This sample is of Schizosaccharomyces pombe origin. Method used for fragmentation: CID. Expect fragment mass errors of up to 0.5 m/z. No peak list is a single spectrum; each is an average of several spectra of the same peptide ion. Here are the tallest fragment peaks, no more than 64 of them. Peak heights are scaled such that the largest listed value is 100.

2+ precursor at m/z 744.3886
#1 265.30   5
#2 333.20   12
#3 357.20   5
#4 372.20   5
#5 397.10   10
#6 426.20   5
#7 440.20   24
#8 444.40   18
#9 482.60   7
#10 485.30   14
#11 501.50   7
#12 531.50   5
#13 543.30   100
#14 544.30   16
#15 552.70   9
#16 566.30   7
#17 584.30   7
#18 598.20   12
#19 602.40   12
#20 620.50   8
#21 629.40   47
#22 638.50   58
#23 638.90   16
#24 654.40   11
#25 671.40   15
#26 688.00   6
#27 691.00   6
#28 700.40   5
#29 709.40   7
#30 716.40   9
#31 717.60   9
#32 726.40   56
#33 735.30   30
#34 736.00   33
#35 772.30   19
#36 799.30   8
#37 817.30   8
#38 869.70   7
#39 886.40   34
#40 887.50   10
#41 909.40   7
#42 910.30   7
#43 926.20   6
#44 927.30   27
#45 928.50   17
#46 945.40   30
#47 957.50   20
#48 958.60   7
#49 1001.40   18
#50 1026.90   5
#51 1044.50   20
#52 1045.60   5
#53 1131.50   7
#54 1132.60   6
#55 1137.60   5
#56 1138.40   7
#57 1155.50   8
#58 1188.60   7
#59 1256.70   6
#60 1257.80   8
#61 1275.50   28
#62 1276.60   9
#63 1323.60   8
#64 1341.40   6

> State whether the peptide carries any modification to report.
No, none to report.

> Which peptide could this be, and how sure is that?
IVSGSSANTQPLGEK
Confidence in the match: 99%

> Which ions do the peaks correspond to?
333.20  y3
357.20  b4
426.20  b5-H2O
444.40  b5
531.50  b6
543.30  y5
544.30  y5 iso1
566.30  y11++
584.30  b7-H2O
602.40  b7
629.40  y13-H2O++
638.50  y13++
654.40  y6-NH3
671.40  y6
688.00  y14++
716.40  b8
735.30  parent-H2O++
772.30  y7
799.30  b9-H2O
817.30  b9
886.40  y8
887.50  y8 iso1
927.30  b10-H2O
945.40  b10
957.50  y9
958.60  y9 iso1
1044.50  y10
1045.60  y10 iso1
1131.50  y11
1132.60  y11 iso1
1137.60  b12-H2O
1155.50  b12
1188.60  y12
1275.50  y13
1276.60  y13 iso1
1323.60  b14-H2O

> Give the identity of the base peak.
The peak at m/z 543.30 is the ion y5, which here means the last 5 residues (PLGEK), charge 1+.

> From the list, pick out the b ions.
b4, b5, b6, b7, b8, b9, b10 and b12.

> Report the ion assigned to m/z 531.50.
That peak, m/z 531.50, is b6: the first 6 residues (IVSGSS), charge 1+.